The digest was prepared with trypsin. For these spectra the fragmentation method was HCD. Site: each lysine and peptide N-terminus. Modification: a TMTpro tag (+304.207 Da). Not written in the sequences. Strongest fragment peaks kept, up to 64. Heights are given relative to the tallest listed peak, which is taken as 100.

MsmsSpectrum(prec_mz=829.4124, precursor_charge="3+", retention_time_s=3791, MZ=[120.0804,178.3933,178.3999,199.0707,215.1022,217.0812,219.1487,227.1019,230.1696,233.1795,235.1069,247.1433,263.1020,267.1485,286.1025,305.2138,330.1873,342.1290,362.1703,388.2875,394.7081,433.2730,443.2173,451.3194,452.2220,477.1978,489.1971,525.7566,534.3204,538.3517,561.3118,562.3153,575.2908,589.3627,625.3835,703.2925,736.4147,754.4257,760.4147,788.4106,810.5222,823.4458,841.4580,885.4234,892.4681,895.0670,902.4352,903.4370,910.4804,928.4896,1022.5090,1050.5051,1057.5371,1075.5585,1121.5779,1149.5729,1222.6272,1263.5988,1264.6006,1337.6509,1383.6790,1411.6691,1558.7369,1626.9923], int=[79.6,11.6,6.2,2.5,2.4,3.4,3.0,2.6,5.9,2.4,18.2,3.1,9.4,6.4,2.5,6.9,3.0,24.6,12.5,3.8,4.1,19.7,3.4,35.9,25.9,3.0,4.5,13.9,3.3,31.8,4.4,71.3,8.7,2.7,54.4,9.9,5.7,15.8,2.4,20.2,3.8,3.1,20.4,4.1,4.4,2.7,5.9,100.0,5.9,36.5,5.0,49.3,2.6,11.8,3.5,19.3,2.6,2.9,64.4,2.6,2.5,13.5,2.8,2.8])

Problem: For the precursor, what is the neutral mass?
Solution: First m/z − 1.00728, then × 3: 2485.215 Da.

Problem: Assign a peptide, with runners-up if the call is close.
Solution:
1. QEPEDFVDFFSSESSK [high, 99%]

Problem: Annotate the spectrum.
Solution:
mz,ion
120.0804,immonium F
199.0707,SE-H2O internal
215.1022,VD internal
217.0812,SE internal
219.1487,FV-CO internal
227.1019,EP internal
235.1069,FS internal
247.1433,FV internal
263.1020,DF internal
305.2138,tag ion
342.1290,PED internal
362.1703,DFV internal
433.2730,b1
451.3194,y1
477.1978,DFVD internal
489.1971,PEDF internal
534.3204,a2
538.3517,y2
562.3153,b2
625.3835,y3
703.2925,PEDFVD internal
736.4147,y4-H2O
754.4257,y4
760.4147,a4
788.4106,b4
823.4458,y5-H2O
841.4580,y5
885.4234,b5-H2O
903.4370,b5
910.4804,y6-H2O
928.4896,y6
1022.5090,a6
1050.5051,b6
1075.5585,y7
1121.5779,a7
1149.5729,b7
1222.6272,y8
1264.6006,b8
1337.6509,y9
1383.6790,a9
1411.6691,b9
1558.7369,b10